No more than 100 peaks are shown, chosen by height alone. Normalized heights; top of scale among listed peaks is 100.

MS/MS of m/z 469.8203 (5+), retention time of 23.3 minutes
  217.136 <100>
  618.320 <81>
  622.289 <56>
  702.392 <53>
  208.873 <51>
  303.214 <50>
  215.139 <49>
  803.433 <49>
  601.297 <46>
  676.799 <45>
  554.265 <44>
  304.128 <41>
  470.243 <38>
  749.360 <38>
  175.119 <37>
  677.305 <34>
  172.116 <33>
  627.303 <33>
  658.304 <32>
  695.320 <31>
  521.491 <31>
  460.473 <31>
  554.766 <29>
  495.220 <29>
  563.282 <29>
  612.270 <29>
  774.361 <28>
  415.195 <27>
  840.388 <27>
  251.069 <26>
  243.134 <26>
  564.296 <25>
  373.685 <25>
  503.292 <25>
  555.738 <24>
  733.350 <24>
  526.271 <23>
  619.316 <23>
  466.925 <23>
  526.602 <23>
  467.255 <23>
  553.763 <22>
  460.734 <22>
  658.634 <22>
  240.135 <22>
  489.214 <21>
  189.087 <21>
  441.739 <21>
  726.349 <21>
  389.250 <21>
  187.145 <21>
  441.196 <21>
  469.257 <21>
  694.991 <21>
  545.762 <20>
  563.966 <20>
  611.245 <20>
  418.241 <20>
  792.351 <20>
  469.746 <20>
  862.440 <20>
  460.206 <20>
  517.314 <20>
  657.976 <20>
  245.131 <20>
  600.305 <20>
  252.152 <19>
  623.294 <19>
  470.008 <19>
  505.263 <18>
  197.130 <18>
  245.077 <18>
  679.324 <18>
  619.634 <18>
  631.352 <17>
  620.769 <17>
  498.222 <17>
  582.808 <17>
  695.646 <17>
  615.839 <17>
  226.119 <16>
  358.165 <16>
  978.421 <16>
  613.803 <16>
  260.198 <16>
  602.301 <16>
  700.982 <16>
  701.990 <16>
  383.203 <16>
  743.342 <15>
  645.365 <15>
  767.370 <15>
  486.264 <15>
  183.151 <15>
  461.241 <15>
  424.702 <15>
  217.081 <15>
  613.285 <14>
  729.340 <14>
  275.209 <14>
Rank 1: MLEDEKNEIHDELMDNNKK
Confidence: 99%
Modifications: none
Elemental formula: C96H157N27O37S2
Explained intensity: 25%
Source protein: Uncharacterized protein (pdam_00001018, A0A3M6T619)
Position in protein: 597-615
Precursor neutral mass: 2344.065 Da
Order not shown by the fragments: M1-L2, E5-N7, D11-E12
Labelled peaks: 275.209 (y2); 389.250 (y3); 503.292 (y4); 252.152 (y4^2+); 618.320 (y5); 749.360 (y6); 862.440 (y7); 553.763 (y9^2+); 622.289 (y10^2+); 415.195 (y10^3+); 743.342 (y12^2+); 619.634 (y15^3+); 657.976 (y16^3+); 700.982 (y17^3+); 245.131 (b2); 495.220 (b8^2+); 486.264 (y4-NH3); 600.305 (y5-H2O); 601.297 (y5-NH3); 613.285 (y10-H2O^2+); 217.136 (a2); 602.301 (y5-NH3 isotope)

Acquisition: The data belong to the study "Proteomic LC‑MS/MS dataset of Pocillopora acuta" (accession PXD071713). Species of origin: Pocillopora acuta. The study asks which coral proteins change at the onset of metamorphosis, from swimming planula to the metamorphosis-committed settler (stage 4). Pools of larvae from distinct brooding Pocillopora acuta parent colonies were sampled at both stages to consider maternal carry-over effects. The proteins underwent trypsin digestion. Spectra were recorded on Q Exactive HF using HCD fragmentation.